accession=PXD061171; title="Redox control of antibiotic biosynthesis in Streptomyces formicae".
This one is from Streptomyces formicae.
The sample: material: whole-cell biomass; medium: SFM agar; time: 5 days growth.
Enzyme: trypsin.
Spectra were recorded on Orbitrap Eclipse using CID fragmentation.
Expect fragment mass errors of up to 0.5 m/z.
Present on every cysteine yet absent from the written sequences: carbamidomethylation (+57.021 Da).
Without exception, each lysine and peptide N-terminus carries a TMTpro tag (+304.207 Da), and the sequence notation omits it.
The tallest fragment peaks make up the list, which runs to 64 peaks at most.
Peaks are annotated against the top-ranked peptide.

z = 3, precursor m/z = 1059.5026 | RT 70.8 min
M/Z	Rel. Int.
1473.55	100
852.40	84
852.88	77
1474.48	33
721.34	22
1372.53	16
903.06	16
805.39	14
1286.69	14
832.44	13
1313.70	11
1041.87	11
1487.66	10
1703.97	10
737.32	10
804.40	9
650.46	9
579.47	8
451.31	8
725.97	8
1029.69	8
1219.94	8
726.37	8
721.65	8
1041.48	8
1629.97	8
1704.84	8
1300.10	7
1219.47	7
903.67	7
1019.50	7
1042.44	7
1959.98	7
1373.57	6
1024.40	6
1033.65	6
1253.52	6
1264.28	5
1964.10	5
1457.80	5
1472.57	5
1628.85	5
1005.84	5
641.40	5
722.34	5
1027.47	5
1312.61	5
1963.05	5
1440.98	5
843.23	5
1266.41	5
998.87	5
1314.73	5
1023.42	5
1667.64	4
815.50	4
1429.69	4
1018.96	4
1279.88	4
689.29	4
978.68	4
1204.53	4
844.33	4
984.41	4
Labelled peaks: [(451.31, "y1+"), (579.47, "y2+"), (650.46, "y3+"), (721.34, "y4+"), (978.68, "y7+"), (1279.88, "y9+"), (804.40, "y12++"), (1703.97, "y13+"), (852.40, "y13++"), (903.06, "y14++"), (1372.53, "b9+"), (1473.55, "b10+"), (737.32, "b10++"), (1667.64, "b12+"), (1264.28, "b20++"), (1033.65, "b15-H2O++"), (1373.57, "b9+ 13C"), (1474.48, "b10+ 13C"), (1704.84, "y13+ 13C")]
Likeliest peptide: SCGNCDTCLTPPETWDGTVAAQK
Estimated probability: 99%
Elemental formula: C120[13C]14H212N32[15N]4O46S3 | Monoisotopic mass: 3175.4870 Da | Mass error: -0.3 ppm | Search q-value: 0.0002 | Species: Streptomyces formicae | Observed mass: 3175.486 Da | Residues whose order the peaks leave open: S1-L9, E13-T14, W15-D16, G17-V19